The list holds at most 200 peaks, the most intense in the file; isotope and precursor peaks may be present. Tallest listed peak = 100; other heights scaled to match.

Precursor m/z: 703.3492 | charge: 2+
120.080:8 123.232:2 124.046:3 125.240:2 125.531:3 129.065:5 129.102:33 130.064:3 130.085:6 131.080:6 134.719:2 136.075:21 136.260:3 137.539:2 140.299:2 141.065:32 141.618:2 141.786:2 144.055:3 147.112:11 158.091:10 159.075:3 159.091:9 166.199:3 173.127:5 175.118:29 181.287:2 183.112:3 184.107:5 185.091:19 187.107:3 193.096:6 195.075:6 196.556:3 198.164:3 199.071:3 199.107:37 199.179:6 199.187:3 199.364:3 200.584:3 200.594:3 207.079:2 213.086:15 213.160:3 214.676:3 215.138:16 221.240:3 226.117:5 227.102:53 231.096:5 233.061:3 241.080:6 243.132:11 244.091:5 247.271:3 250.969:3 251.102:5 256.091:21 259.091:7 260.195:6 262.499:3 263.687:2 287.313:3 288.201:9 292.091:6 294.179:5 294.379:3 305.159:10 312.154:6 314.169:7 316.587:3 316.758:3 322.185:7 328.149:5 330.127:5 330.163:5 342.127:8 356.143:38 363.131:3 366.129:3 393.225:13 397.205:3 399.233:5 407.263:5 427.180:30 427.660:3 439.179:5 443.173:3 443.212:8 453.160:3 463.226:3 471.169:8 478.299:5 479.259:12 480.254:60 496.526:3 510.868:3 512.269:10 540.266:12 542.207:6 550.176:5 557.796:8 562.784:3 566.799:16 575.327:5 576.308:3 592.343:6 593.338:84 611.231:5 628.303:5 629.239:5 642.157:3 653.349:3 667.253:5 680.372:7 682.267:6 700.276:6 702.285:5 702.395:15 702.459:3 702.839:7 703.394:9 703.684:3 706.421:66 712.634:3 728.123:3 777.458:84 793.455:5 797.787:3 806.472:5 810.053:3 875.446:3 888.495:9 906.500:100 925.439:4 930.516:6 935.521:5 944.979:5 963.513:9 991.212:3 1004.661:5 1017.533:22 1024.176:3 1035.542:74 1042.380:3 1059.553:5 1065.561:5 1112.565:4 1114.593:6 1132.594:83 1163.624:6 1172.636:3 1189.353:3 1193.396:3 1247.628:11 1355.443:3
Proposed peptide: GTDPEEAILSAFR - 0.99
Mods: none
Calculated mass: 1404.6885 Da
Error: -3.3 ppm
Explained intensity: 66%
Observed mass: 1404.684 Da
Ion assignments:
- 906.500: y(8)
- 777.458: y(7)
- 593.338: y(5)
- 1132.594: y(10)
- 1035.542: y(9)
- 706.421: y(6)
- 480.254: y(4)
- 227.102: internal PE
- 356.143: internal PEE
- 199.107: internal PE-CO
- 141.065: b(2)-H2O
- 427.180: internal PEEA
- 175.118: y(1)
- 1017.533: y(9)-H2O
- 256.091: b(3)-H2O
- 185.091: internal DP-CO
- 566.799: y(10)++
- 213.086: internal DP
- 393.225: y(3)
- 540.266: internal PEEAI
- 1247.628: y(11)
- 305.159: y(2)-NH3
- 158.091: y(1)-NH3
- 888.495: y(8)-H2O
- 557.796: y(10)-H2O++
- 342.127: internal DPE
- 443.212: internal EEAI
- 471.169: internal DPEE
- 120.080: F immonium
- 322.185: y(2)
- 259.091: internal EE
- 314.169: internal EAI
- 700.276: b(7)
- 682.267: b(7)-H2O
- 241.080: internal EE-H2O
- 131.080: a(2)
- 1114.593: y(10)-H2O
- 629.239: b(6)
- 231.096: internal EE-CO
- 611.231: b(6)-H2O
- 330.127: internal EEA
- 575.327: y(5)-H2O
- 463.226: y(4)-NH3
- 159.075: b(2)
- 653.349: internal PEEAIL
- 576.308: y(5)-NH3
- 443.173: internal TDPE

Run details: Biological source: Homo sapiens. Fragmented by HCD.